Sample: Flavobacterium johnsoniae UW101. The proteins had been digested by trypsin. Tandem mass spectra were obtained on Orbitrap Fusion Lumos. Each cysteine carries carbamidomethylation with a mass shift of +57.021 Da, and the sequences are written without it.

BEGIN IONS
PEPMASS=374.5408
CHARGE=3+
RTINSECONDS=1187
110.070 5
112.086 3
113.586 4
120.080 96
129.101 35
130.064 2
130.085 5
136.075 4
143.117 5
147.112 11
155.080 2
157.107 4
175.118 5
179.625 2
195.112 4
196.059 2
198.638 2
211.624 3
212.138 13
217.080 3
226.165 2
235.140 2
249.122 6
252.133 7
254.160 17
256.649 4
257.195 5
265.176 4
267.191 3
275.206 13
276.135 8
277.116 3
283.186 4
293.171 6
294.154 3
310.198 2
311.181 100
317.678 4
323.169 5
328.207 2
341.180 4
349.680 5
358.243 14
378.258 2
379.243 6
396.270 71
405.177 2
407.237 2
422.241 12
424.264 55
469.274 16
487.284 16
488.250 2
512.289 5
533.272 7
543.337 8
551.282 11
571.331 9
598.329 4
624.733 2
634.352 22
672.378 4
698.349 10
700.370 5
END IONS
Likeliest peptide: RPGIFEM(ox)KK, probability 0.99
Molecular formula: C50H84N14O13S
Theoretical neutral mass: 1120.6063 Da
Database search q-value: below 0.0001
Source protein: Polysaccharide export protein (Fjoh_0353, A5FN31)
Taxon: Flavobacterium johnsoniae
Neutral mass: 1120.601 Da
Explained peaks: imm. R-NH3 (112.086); imm. F (120.080); y1-H2O (129.101); y1-NH3 (130.085); y1 (147.112); internal PG (155.080); y3-CH4SO²⁺ (179.625); y3²⁺ (211.624); a2 (226.165); internal FE-CO (249.122); b2 (254.160); y2-H2O (257.195); y2 (275.206); internal M(ox)K (276.135); internal FE (277.116); a3 (283.186); b3-H2O (293.171); b3-NH3 (294.154); b3 (311.181); y5-CH4SO²⁺ (317.678); y5²⁺ (349.680); y3-CH4SO (358.243); a4 (396.270); internal EM(ox)K (405.177); b4-NH3 (407.237); y3 (422.241); b4 (424.264); y4-CH4SO (487.284); b8²⁺ (488.250); y4-H2O (533.272); a5 (543.337); y4 (551.282); b5 (571.331); y5-CH4SO (634.352); a6 (672.378); y5 (698.349); b6 (700.370)